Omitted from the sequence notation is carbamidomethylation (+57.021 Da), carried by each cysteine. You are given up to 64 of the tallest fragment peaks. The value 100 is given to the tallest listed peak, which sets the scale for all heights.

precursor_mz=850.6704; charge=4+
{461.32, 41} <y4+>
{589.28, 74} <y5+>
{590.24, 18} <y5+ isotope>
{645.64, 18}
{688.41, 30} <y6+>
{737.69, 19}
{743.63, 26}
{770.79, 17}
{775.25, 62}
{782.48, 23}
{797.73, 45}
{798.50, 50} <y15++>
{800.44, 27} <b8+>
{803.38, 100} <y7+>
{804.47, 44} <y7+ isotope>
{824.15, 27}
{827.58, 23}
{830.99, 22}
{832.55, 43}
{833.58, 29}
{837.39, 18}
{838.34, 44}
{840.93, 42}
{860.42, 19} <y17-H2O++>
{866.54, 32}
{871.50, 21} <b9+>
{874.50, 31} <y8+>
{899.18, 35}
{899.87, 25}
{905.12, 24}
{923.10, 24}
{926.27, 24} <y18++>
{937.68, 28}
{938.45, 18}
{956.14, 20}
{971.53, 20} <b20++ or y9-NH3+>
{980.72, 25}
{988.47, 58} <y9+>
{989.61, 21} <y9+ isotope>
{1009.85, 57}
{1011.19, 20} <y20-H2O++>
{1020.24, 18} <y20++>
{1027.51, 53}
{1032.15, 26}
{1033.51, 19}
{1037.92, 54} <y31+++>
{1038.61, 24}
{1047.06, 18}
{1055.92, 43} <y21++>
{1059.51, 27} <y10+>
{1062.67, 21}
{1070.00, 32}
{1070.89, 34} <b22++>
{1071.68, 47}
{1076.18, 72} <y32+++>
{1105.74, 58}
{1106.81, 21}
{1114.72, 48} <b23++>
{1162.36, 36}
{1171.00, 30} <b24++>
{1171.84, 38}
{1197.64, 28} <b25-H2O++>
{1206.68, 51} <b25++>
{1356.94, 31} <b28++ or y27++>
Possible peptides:
#1 SSNPTEAIAYANAASTLAAHAQSLANADVQSAQR (99%)
Mass error: +2.2 ppm; Bond coverage: 17 of 33; From protein: UPF0603 protein Rv2345 (Rv2345, P9WFJ5); Taxon: Mycobacterium tuberculosis; Precursor neutral mass: 3398.652 Da; Order not fixed by the main ion series: P4-I8, Y10-A13, S15-T16, L17-A19, H20-Q22, S31-R34

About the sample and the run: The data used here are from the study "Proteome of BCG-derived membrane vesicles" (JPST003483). Species: Mycobacterium tuberculosis variant bovis BCG. Experimental condition: strain: BCG; material: membrane vesicles; extract: SDS-PAGE in-gel tryptic digest. Protease: trypsin. Data acquired on LTQ Orbitrap Velos Pro. Fragment tolerance: 0.5 m/z.